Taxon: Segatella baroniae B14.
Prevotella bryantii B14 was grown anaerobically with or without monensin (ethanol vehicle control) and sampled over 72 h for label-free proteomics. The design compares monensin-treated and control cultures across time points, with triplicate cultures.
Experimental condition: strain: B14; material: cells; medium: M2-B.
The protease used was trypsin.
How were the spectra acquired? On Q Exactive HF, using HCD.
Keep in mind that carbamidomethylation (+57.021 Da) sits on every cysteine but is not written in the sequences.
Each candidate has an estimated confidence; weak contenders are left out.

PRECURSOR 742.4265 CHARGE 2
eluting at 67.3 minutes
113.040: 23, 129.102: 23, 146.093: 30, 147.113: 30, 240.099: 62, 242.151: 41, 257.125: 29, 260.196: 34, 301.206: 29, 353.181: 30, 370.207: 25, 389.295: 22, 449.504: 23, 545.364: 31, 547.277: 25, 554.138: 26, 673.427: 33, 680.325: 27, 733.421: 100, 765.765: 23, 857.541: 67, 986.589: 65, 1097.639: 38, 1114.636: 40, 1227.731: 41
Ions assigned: 147.113 y1 +K, 260.196 y2 +L, 545.364 y5 +ATI, 673.427 y6 +Q, 857.541 y8 +AI, 986.589 y9 +E, 1114.636 y10 +Q, 1227.731 y11 +L, 257.125 b2 +QQ, 370.207 b3 +L, 129.102 y1-H2O, 1097.639 y10-NH3, 240.099 b2-NH3, 353.181 b3-NH3, 680.325 b6-H2O, 733.421 prec-H2O^2+, 242.151 int(QL)
Top hit: QQLQEAIQATILK, firm, 99%
Monoisotopic mass: 1482.8406 Da
Error: -1.4 ppm
Share of listed intensity explained: 78%
Backbone bonds with an ion: 8 of 12
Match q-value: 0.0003
Taxon: Segatella baroniae
Observed mass: 1482.838 Da
Order taken from the database: A6-I7, A9-I11